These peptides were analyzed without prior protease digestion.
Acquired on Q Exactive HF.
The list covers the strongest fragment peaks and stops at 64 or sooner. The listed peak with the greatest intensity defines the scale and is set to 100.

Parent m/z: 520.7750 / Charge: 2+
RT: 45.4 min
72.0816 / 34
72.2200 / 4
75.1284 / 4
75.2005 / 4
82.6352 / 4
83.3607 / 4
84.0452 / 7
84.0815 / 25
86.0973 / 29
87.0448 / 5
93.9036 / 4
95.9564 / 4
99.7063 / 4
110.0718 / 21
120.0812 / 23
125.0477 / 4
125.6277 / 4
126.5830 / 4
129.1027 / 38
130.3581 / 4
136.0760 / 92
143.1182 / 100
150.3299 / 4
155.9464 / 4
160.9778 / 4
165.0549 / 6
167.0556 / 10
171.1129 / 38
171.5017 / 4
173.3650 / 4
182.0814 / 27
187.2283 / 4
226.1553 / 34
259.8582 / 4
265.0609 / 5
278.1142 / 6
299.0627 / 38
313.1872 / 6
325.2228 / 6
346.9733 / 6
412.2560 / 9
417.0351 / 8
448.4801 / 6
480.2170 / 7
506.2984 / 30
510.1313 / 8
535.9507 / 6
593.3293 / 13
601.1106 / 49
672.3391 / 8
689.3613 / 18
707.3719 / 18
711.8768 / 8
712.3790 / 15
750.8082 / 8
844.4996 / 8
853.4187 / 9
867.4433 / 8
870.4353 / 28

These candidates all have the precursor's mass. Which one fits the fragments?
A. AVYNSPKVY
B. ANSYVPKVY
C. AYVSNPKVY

A, namely AVYNSPKVY.

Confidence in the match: 99%
Fragment assignments: 182.0814 (y1) | 506.2984 (y4) | 593.3293 (y5) | 707.3719 (y6) | 870.4353 (y7) | 171.1129 (b2) | 689.3613 (y6-H2O) | 143.1182 (a2) | 226.1553 (int(PK)) | 278.1142 (int(YN)) | 313.1872 (int(SPK)) | 325.2228 (int(PKV)) | 412.2560 (int(SPKV)) | 72.0816 (imm. V) | 84.0815 (imm. K-NH3) | 136.0760 (imm. Y)